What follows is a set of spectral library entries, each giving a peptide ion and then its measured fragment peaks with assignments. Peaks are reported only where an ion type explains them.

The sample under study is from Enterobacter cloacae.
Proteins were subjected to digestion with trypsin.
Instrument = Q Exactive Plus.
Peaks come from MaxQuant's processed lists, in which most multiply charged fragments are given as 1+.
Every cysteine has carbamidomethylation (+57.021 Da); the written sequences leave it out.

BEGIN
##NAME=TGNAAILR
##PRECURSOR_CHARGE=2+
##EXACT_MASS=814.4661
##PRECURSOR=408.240
peak,Peak m/z,INTENSITY,Ion
1,74.061,60,a1
2,86.097,100,imm L/I
3,87.056,33,imm N
4,112.087,4,imm R-NH3
5,131.082,18,a2
6,141.066,3,b2-H2O
7,158.093,10,y1-NH3
8,159.077,25,b2
9,172.072,3,GN internal
10,175.119,40,y1
11,186.088,5,NA internal
12,255.111,3,b3-H2O
13,271.178,4,y2-NH3
14,273.120,10,b3
15,288.203,12,y2
16,344.153,3,b4
17,401.287,24,y3
18,472.326,35,y4
19,543.363,32,y5
20,640.379,10,y6-NH3
21,657.403,24,y6
22,697.396,13,y7-NH3
23,714.426,15,y7
END
Est. probability: 99%

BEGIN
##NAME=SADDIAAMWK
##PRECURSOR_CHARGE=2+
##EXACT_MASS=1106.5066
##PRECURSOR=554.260
peak,Peak m/z,INTENSITY,Ion
1,84.081,21,imm K-NH3
2,86.097,100,imm L/I
3,88.040,6,imm D
4,104.053,46,imm M
5,129.103,28,y1-H2O
6,130.087,19,y1-NH3
7,131.082,51,a2
8,147.113,33,y1
9,159.077,33,b2
10,159.092,15,imm W
11,274.100,5,b3
12,333.192,16,y2
13,389.129,7,b4
14,464.233,9,y3
15,535.272,7,y4
16,606.308,21,y5
17,719.393,5,y6
18,834.417,9,y7
19,949.448,17,y8
END
Est. probability: 99%

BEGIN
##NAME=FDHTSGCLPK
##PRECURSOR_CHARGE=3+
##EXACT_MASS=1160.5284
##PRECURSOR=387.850
peak,Peak m/z,INTENSITY,Ion
1,84.082,19,imm K-NH3
2,86.097,42,imm L/I
3,110.072,13,imm H
4,120.081,100,imm F
5,129.103,17,y1-H2O
6,130.087,7,y1-NH3
7,133.044,5,imm C(cam)
8,147.113,12,y1
9,226.155,8,y2-H2O
10,244.166,31,y2
11,357.250,4,y3
12,400.162,3,b3
13,661.339,5,y6
14,762.388,4,y7
15,881.435,3,y8-H2O
16,996.462,7,y9-H2O
END
Est. probability: 99%

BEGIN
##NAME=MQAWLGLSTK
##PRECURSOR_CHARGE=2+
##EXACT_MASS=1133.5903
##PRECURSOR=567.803
peak,Peak m/z,INTENSITY,Ion
1,84.045,7,imm Q-NH3
2,84.082,19,imm K-NH3
3,86.097,100,imm L/I
4,101.071,6,imm Q
5,104.054,37,imm M
6,129.103,12,y1-H2O
7,130.087,4,y1-NH3
8,147.113,6,y1
9,159.093,5,imm W
10,243.081,4,b2-NH3
11,260.107,18,b2
12,331.144,6,b3
13,335.193,5,y3
14,505.301,8,y5
15,618.387,7,y6
16,875.497,24,y8
17,985.549,3,y9-H2O
END
Est. probability: 99%